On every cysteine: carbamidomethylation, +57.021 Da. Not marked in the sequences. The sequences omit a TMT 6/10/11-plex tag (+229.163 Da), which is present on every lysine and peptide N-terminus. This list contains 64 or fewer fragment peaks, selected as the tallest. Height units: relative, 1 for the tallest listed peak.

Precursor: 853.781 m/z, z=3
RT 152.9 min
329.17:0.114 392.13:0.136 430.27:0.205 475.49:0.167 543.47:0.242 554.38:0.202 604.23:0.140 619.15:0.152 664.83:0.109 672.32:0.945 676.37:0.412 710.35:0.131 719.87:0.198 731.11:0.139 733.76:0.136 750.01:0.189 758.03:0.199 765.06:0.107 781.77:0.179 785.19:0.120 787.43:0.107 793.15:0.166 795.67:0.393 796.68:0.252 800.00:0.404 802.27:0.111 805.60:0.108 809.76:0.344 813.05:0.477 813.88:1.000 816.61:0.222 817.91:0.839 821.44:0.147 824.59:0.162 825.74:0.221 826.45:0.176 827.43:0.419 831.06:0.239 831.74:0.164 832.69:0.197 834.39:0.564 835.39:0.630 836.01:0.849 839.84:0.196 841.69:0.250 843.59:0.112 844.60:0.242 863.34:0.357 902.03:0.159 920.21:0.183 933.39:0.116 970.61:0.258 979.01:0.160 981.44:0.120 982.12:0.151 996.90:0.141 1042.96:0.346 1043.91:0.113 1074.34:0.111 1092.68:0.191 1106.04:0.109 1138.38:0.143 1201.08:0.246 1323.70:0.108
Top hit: VEVENVAHEDFQVTEEVK (near certain, 99%)
Molecular formula: C107[13C]8H181N25[15N]2O38
Explained intensity: 32%
Backbone bonds with an ion: 11 of 17
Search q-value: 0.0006
From protein: Lon protease homolog, mitochondrial (Lonp1, Q924S5)
Location: 263-280
Organism: Rattus norvegicus
Neutral mass: 2558.321 Da
Termini: one end was not made by the enzyme
Labelled peaks:
475.49	y2 +VK
604.23	y3 +E
834.39	y5 +TE
933.39	y6 +V
1323.70	y9 +DFQ
795.67	y11++ +HE
831.06	y12++ +A
329.17	b1 +V
970.61	b7
619.15	b9++ +HE
676.37	b10++ +D
750.01	b11++ +F
813.88	b12++ +Q
863.34	b13++ +V
1042.96	b16++ +TEE
1092.68	b17++ +V
430.27	a2
554.38	b8++ or y12+++

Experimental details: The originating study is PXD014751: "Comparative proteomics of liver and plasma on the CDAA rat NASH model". Sample source (organism): Rattus norvegicus. Sample details: strain: Han Wistar (RjHan:WI); time: 12 weeks on diet; diet: CDAA and CSAA animals mixed in one TMT plex. Protease: trypsin. Fragmentation was carried out by CID, with Orbitrap Fusion Lumos as the instrument. MS2 resolution: low (0.5 m/z tolerance).